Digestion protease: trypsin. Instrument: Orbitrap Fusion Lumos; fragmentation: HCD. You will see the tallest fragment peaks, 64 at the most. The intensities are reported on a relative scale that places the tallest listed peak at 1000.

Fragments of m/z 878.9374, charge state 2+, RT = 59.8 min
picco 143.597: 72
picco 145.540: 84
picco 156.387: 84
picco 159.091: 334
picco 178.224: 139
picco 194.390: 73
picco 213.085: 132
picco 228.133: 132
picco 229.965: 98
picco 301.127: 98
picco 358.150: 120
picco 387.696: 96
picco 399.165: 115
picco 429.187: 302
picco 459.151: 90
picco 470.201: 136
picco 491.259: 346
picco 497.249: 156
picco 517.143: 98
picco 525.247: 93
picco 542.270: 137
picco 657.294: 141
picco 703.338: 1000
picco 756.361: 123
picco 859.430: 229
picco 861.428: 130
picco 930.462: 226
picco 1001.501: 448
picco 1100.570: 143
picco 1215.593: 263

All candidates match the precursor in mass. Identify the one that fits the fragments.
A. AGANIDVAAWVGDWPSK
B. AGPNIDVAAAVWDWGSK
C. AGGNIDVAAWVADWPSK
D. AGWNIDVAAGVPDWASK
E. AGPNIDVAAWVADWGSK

Pick D, AGWNIDVAAGVPDWASK. The counts of b and y ions that match are 1 for A, 0 for B, 1 for C, 11 for D and 0 for E.

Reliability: very strong
Assignments:
491.26: y4+
703.34: y6+
859.43: y8+
930.46: y9+
1001.50: y10+
1100.57: y11+
1215.59: y12+
429.19: b4+
542.27: b5+
657.29: b6+
756.36: b7+
525.25: b5-NH3+
213.09: int. PD
228.13: int. NI
301.13: int. WN
358.15: int. GWN
399.17: int. PDW
470.20: int. PDWA
159.09: Imm-W